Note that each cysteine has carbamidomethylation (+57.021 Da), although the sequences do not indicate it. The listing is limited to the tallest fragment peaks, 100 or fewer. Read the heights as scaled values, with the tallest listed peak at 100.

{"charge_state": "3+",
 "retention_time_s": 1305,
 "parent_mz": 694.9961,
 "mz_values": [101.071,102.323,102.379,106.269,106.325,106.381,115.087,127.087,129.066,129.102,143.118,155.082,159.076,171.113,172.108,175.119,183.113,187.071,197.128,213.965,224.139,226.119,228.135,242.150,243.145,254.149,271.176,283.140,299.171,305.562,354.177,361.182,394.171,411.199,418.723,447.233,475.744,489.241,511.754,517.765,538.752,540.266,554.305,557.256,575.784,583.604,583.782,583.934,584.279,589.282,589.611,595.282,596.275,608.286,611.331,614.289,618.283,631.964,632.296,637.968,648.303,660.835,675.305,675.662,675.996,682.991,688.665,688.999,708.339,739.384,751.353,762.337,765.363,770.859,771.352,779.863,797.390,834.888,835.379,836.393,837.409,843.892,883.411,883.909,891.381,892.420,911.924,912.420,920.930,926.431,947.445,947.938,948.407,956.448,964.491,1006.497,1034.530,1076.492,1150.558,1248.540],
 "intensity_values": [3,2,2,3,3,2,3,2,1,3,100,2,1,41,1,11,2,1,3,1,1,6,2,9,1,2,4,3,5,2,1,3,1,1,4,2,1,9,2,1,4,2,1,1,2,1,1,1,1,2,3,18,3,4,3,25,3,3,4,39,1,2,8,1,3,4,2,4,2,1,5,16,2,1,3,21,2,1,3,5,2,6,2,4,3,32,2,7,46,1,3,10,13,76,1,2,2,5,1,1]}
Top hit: GIAGPQGPRGDKGESGEQGER isolated at M+1 (fairly high)
Modified residues: none
Molecular formula: C83H136N30O33
Calculated mass: 2080.9886 Da
Backbone bonds with an ion: 17 of 20
From protein: Collagen alpha-1(II) chain (Col2a1, P28481)
Order not shown by the fragments: P8-R9, G10-D11, G19-E20
Identified fragments:
- a2, 143.118
- y19^2+, 956.448
- y18^2+, 920.930
- b2, 171.113
- y19^3+, 637.968
- y17^2+, 892.420
- y18^3+, 614.289
- y15^2+, 779.863
- y7, 762.337
- y9, 948.407
- y1, 175.119
- y19-NH3^2+, 947.938
- y4, 489.241
- b3, 242.150
- y6, 675.305
- y18-NH3^2+, 912.420
- internal PQ, 226.119
- y16^2+, 843.892
- y14^2+, 751.353
- y10, 1076.492
- b4, 299.171
- prec-NH3^3+, 688.999
- y10^2+, 538.752
- y17-NH3^2+, 883.909
- a4, 271.176
- y16-NH3^2+, 835.379
- y19-H2O^2+, 947.445
- y3, 361.182
- Imm-Q, 101.071
- y20^3+ 13C, 675.996
- y15-NH3^2+, 771.352
- internal GPQ, 283.140
- y8, 891.381
- internal PRGDKG, 611.331
- y5, 618.283
- internal GP, 155.082
- y18-H2O^2+, 911.924
- internal GP-CO, 127.087
- prec-H2O^3+, 688.665
- b17^2+, 797.390
- b11, 1006.497
- y17-H2O^2+, 883.411
- b14^2+, 660.835
- y16-H2O^2+, 834.888
- y20^3+, 675.662
- internal AG, 129.066
- internal AGPQ, 354.177
- internal GE, 187.071
- b3-H2O, 224.139
- y15-H2O^2+, 770.859
- internal GE-CO, 159.076
- internal PRGDK, 554.305
- y12, 1248.540

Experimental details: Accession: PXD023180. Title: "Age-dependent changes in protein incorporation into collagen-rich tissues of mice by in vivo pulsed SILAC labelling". organism=Mus musculus. The sample: treatment: pulsed SILAC heavy lysine diet. Digestion was done with trypsin. The data were collected using HCD fragmentation.